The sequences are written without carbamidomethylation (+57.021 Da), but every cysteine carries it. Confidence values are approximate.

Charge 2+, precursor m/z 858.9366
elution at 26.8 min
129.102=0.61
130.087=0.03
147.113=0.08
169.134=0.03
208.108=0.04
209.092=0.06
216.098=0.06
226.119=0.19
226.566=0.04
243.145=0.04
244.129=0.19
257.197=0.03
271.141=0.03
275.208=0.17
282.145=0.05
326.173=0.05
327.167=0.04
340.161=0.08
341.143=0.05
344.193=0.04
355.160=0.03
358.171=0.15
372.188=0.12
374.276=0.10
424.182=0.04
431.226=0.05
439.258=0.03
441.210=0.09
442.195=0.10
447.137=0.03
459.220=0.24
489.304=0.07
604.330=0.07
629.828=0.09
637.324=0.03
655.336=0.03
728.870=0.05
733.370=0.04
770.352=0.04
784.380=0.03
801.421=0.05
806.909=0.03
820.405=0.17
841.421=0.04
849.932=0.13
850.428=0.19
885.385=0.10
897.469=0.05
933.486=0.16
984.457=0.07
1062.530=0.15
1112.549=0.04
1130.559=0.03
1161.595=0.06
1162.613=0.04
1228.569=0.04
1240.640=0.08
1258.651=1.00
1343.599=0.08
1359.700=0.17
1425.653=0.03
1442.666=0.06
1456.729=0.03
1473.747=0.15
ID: DKNTPVELSEDDVKK
How sure: almost certain
Elemental formula: C72H121N19O29 | Protein match: Uridine kinase (Ferpe_0373, H9UAH0) | Neutral mass: 1715.859 Da
Peak annotations: 1258.651 y11, 129.102 y1-H2O, 459.220 b4, 244.129 b2, 226.119 b2-H2O, 850.428 p-NH3^2, 820.405 y7, 1359.700 y12, 275.208 y2, 933.486 y8, 1473.747 y13, 358.171 b3, 1062.530 y9, 849.932 p-H2O^2, 374.276 y3, 442.195 b4-NH3, 629.828 y11^2, 441.210 b4-H2O, 340.161 b3-H2O, 1343.599 b12, 147.113 y1, 1240.640 y11-H2O, 489.304 y4, 604.330 y5, 1161.595 y10, 216.098 internal NT, 1442.666 b13, 801.421 y14^2, 431.226 a4, 326.173 internal PVE, 341.143 b3-NH3, 897.469 b8, 1228.569 b11, 733.370 y6, 344.193 internal KNT, 243.145 internal KN, 1456.729 y13-NH3, 130.087 y1-NH3, 784.380 b7, 257.197 y2-H2O, 637.324 b6-H2O, 439.258 internal PVEL, 447.137 internal SEDD, 655.336 b6

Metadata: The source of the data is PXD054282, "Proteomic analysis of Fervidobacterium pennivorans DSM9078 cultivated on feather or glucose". The sample is from Fervidobacterium pennivorans DSM 9078. Sample details: strain: DSM 9078; genome: CP003260. Proteins were subjected to digestion with trypsin. Measurements were performed with Orbitrap Exploris 480 as the instrument.